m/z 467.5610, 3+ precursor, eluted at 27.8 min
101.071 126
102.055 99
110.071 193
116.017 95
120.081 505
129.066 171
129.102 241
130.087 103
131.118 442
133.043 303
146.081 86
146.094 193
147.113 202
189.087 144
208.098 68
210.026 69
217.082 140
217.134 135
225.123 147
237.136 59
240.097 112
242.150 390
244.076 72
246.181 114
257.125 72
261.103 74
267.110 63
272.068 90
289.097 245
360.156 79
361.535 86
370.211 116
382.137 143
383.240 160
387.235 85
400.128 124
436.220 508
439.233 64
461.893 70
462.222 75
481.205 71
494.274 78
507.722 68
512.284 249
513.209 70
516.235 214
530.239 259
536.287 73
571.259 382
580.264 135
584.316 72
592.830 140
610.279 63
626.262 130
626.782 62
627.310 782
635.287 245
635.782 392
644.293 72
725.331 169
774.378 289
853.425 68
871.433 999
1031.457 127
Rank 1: LQQC[+57.0215]PFDEHVK
Assignment confidence: good, 90%
Other contenders: LAESEPMIC[+57.0215]HTL - speculative, 5%
The fragments do not clearly separate these candidates.
Monoisotopic mass: 1399.6554 Da; Error: +4.1 ppm; Bonds covered: 10 of 10; Observed mass: 1399.661 Da; Order taken from the database: none
Fragment assignments (best match): 101.071 [imm Q]; 102.055 [imm E]; 110.071 [imm H]; 120.081 [imm F]; 129.102 [y1-H2O]; 130.087 [y1-NH3]; 133.043 [imm C(cam)]; 147.113 [y1]; 225.123 [b2-NH3]; 237.136 [int HV]; 242.150 [b2]; 246.181 [y2]; 257.125 [int QQ]; 261.103 [int QC[+57.0215]-CO]; 267.110 [int EH]; 289.097 [int QC[+57.0215]]; 360.156 [int PFD]; 370.211 [b3]; 382.137 [int DEH]; 383.240 [y3]; 436.220 [y7++]; 481.205 [int DEHV]; 494.274 [y4-H2O]; 507.722 [y8-NH3++]; 512.284 [y4]; 513.209 [b4-NH3]; 516.235 [y8++]; 530.239 [b4]; 571.259 [y9-H2O++]; 580.264 [y9++]; 610.279 [y5-NH3]; 626.262 [int PFDEH]; 627.310 [y5]; 635.287 [y10-H2O++]; 635.782 [y10-NH3++]; 644.293 [y10++]; 725.331 [int PFDEHV]; 774.378 [y6]; 853.425 [y7-H2O]; 871.433 [y7]; 1031.457 [y8]

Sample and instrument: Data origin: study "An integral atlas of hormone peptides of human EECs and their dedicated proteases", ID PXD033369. Sample: Homo sapiens. Human ileum-derived organoids with doxycycline-inducible NEUROG3 were differentiated into enteroendocrine cells to study prohormone processing. CRISPR-Cas9 knockouts of hormone-processing proteases (PCSK1, PCSK2, PCSK1/PCSK2, CPE, CPB1 and others) were compared with parental and wild-type sibling clones by peptidomics of intracellular lysates and stimulated secretomes, in technical triplicates. Sample conditions: genotype: wild type. The experiment did not involve protease digestion of the sample. The mass spectrometer used for acquisition was Orbitrap Exploris 480.